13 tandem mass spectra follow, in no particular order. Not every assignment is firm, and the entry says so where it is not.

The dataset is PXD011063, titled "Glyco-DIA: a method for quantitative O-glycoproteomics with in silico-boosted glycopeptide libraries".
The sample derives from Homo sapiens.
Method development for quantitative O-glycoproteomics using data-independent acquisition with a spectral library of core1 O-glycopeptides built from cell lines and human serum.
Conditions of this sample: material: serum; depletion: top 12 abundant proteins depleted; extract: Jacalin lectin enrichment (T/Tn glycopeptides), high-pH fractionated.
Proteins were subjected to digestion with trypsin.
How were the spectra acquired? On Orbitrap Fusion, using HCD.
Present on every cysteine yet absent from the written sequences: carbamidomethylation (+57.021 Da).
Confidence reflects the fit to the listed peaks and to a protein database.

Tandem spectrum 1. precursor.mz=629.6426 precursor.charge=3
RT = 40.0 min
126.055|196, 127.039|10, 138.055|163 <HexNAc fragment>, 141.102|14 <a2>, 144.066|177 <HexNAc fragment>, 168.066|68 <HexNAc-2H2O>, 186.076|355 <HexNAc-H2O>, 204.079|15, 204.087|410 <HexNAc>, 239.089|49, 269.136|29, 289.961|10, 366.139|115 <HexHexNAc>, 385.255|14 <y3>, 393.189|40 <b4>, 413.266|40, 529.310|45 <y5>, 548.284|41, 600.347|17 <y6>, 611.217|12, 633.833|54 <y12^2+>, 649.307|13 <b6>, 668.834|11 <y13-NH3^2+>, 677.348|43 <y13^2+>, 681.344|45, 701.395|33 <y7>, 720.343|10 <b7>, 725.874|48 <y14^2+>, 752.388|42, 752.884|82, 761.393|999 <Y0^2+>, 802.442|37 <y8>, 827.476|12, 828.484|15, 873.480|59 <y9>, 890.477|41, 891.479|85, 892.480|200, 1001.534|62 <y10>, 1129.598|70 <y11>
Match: APSHQQATTAGSPLR with O-linked sugar of composition HexNAc1Hex1 (+365.132 Da); the site is not settled
Estimated confidence: 0.90

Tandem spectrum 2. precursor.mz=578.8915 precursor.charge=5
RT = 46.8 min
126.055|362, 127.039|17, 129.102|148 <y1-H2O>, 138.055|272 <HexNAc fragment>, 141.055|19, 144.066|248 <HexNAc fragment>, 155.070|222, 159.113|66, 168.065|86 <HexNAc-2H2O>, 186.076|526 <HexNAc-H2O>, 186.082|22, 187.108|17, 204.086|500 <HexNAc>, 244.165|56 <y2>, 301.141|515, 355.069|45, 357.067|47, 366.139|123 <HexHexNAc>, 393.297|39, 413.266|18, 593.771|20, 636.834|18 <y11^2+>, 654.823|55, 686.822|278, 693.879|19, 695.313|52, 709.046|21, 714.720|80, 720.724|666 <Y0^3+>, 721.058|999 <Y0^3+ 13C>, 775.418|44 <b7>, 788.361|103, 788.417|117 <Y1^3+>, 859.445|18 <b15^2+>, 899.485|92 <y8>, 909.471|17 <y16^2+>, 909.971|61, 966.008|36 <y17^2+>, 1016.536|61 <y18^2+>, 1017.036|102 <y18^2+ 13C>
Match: KTITTTEIMNKPEETAKPK and O-linked sugar of composition HexNAc2Hex2 (+730.264 Da), position not fixed by the fragments
Estimated confidence: 0.90

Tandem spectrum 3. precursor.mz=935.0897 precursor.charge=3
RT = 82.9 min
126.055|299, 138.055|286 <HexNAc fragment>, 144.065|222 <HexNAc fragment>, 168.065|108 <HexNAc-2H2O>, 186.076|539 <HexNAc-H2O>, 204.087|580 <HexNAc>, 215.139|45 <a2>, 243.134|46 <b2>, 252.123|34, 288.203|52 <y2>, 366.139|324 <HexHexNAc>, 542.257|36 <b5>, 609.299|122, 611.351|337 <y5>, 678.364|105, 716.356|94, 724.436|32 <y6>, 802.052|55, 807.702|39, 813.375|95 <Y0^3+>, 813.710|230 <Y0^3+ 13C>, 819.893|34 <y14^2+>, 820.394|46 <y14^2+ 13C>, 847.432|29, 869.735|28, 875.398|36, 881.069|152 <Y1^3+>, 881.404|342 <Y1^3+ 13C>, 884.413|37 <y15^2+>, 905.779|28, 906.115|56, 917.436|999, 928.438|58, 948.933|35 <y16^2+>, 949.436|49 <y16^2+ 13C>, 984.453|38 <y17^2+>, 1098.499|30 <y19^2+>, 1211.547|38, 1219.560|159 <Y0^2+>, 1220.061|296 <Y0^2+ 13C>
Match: LENNAEEM[+15.9949]GDEEVHT[+365.1322]IPPELR
Estimated confidence: 0.90
Matched intensity: 67% | Stretches of unproven order: L1-E2, M8-T15, P17-E19, L20-R21

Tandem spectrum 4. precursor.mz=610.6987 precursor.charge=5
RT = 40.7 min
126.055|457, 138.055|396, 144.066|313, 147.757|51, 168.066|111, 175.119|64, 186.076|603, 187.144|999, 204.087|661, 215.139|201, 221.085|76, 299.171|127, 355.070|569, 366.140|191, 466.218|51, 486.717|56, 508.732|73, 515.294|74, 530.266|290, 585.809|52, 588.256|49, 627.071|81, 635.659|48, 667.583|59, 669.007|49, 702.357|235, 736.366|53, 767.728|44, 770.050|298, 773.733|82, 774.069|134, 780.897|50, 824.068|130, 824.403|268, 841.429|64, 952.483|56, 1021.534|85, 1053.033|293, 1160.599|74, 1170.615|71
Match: unidentified

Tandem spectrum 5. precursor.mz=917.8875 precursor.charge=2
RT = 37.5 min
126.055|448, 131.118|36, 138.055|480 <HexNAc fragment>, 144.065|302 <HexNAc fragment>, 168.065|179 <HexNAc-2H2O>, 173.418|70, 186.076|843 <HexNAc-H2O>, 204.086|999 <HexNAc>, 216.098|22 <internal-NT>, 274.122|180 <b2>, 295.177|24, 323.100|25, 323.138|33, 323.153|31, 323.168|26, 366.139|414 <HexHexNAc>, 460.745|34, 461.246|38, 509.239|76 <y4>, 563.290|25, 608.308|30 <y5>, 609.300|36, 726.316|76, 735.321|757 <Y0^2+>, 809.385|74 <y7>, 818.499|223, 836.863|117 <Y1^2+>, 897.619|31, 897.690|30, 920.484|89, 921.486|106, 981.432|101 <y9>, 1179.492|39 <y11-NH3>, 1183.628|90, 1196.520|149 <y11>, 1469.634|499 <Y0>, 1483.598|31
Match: LCNTGDNSVCTTK and O-linked sugar of composition HexNAc1Hex1 (+365.132 Da), position not fixed by the fragments
Estimated confidence: 0.90

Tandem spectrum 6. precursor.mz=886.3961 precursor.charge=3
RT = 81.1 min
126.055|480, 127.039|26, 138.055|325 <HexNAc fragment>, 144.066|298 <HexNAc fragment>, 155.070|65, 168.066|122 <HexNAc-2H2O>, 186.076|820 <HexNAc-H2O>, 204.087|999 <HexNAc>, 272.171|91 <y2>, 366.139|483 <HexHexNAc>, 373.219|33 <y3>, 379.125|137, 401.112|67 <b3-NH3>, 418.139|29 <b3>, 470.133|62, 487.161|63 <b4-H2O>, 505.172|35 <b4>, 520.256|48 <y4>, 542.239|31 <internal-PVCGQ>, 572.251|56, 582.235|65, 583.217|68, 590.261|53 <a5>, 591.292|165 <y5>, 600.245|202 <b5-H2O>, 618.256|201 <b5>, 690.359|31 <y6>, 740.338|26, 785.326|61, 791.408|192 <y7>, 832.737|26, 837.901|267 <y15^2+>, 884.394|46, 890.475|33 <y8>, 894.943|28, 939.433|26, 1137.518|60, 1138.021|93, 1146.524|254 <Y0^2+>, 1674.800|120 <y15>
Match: QECSIPVCGQDQVTVAM[+15.9949]TPR + O-linked sugar of composition HexNAc1Hex1 (+365.132 Da) (site open)
Estimated confidence: 0.90

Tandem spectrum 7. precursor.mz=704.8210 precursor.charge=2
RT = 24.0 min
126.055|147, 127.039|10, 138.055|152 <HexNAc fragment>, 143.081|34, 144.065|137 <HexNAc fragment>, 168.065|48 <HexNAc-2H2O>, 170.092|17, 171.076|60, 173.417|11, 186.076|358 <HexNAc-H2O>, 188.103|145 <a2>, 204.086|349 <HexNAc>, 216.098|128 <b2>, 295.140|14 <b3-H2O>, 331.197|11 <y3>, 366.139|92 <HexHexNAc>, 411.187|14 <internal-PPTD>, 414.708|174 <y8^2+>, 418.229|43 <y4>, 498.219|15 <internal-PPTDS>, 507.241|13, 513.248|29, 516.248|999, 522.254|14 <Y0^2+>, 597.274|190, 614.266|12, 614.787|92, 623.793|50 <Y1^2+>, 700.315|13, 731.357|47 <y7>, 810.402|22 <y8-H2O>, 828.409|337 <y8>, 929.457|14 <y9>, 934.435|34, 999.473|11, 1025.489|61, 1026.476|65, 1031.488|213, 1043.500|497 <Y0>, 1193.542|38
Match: NTPPTDSPSK and O-linked sugar of composition HexNAc1Hex1 (+365.132 Da), position not fixed by the fragments
Estimated confidence: 0.90

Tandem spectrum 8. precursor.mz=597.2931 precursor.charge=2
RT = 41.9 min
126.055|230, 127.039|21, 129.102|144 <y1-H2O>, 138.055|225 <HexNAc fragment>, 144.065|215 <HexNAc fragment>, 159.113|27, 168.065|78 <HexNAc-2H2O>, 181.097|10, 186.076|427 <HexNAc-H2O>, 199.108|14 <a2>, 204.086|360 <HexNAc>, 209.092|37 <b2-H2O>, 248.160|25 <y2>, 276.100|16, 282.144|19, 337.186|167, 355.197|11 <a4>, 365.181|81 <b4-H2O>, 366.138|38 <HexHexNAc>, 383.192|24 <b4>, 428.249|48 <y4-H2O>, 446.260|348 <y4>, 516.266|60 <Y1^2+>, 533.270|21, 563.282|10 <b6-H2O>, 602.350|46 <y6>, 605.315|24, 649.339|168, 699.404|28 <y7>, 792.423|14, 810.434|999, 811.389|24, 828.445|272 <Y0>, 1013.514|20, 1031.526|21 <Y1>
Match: EPGVPTTK + O-linked sugar of composition HexNAc1Hex1 (+365.132 Da) (site open)
Estimated confidence: 0.90

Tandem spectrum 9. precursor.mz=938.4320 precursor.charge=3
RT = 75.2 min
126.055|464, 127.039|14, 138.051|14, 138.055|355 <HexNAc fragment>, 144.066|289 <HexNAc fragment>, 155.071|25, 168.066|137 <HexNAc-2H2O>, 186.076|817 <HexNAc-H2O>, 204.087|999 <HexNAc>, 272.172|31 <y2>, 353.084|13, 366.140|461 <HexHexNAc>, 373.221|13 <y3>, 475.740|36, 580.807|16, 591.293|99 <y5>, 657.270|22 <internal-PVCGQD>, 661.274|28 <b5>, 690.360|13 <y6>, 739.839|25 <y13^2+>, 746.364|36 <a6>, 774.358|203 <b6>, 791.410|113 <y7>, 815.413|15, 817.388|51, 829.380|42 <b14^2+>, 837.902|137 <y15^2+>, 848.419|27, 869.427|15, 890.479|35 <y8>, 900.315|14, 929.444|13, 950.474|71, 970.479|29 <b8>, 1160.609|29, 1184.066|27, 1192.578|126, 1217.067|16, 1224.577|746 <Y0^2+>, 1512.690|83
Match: RQECSIPVCGQDQVTVAM[+15.9949]TPR, carrying O-linked sugar of composition HexNAc1Hex1 (+365.132 Da) at an undetermined site
Estimated confidence: 0.90

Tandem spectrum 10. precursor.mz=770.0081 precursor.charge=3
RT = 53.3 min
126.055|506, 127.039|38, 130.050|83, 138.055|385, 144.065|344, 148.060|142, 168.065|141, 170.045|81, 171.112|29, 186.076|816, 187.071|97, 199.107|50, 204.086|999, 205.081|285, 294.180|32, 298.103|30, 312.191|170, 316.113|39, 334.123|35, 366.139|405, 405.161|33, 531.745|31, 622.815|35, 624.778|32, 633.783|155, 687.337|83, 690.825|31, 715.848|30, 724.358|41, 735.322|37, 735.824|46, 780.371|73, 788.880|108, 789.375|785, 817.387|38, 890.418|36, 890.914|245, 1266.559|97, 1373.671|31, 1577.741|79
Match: no peptide assigned

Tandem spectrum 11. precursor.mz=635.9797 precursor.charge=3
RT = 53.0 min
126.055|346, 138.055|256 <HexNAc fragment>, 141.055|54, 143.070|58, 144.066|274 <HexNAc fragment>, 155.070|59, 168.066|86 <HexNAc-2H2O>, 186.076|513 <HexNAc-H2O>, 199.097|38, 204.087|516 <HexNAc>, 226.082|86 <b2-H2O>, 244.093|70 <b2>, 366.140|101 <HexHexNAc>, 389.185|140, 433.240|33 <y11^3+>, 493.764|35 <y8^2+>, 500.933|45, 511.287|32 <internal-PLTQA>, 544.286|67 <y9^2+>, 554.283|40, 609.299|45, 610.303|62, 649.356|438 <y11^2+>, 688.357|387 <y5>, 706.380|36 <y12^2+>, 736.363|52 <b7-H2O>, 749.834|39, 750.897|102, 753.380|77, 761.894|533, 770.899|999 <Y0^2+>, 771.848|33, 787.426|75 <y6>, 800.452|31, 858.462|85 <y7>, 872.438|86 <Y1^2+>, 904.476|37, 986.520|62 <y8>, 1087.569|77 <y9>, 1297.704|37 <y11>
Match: ENPLT[+365.1322]QAVPKCQR
Estimated confidence: 0.90
Matched intensity: 72% | Stretches of unproven order: P3-L4, P9-R13

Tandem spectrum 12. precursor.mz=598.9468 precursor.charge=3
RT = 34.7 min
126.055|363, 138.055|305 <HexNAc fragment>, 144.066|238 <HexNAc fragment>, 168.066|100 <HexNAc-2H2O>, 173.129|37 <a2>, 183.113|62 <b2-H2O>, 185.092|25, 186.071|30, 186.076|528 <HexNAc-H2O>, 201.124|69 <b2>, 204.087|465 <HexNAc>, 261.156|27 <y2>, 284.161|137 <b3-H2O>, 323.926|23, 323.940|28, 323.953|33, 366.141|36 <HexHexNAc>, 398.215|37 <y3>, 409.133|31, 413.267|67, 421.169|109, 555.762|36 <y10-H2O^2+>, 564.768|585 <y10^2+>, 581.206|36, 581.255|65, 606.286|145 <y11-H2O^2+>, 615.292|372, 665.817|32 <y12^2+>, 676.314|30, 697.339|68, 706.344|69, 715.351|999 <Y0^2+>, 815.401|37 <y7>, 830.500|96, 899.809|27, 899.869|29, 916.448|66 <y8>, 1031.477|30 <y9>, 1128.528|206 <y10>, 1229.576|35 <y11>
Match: VTTPDTSTTQHNK with O-linked sugar of composition HexNAc1Hex1 (+365.132 Da); the site is not settled
Estimated confidence: 0.90

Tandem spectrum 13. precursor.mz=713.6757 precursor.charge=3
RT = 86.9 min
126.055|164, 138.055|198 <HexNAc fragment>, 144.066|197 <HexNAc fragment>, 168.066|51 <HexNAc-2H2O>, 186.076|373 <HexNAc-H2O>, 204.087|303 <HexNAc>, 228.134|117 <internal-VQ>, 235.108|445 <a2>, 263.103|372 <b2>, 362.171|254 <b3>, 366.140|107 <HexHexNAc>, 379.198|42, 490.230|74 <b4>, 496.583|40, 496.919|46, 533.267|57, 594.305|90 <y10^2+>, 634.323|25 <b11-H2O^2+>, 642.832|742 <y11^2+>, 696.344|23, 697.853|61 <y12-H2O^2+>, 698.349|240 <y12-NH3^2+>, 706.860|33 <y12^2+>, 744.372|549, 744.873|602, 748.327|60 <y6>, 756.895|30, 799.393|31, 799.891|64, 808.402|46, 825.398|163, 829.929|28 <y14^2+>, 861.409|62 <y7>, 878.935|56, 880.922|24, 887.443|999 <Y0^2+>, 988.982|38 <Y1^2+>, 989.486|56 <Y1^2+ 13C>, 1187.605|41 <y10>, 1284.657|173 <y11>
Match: DFVQPPT[+365.1322]KICVGCPR
Estimated confidence: 0.90
Matched intensity: 73% | Stretches of unproven order: P6-K8, C10-R15